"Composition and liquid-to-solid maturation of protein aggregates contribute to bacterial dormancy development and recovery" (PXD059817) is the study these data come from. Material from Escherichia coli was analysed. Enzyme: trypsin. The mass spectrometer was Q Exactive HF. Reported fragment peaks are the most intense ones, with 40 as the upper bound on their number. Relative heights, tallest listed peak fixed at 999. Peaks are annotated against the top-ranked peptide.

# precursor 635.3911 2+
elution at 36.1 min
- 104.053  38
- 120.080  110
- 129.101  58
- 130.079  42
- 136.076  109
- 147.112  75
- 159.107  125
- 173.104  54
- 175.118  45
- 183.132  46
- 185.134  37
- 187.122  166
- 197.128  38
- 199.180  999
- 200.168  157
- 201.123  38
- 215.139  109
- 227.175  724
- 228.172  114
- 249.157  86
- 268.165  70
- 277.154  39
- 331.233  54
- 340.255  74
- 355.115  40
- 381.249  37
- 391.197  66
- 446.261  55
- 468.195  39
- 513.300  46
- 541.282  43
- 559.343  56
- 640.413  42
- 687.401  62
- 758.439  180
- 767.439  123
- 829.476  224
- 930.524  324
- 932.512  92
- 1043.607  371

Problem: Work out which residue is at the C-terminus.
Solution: Lysine (K).

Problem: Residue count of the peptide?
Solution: 12 residues.

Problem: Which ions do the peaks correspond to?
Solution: 199.180 a2 | 227.175 b2 | 1043.607 y10 | 930.524 y9 | 829.476 y8 | 758.439 y7 | 215.139 int LT | 147.112 y1 | 340.255 b3 | 687.401 y6 | 129.101 y1-H2O | 559.343 y5 | 446.261 y4 | 331.233 y3 | 513.300 y10-H2O++ | 197.128 int LT-H2O

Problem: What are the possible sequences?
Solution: LILTAAQLDALK [confident, 99%]

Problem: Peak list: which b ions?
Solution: b2 and b3.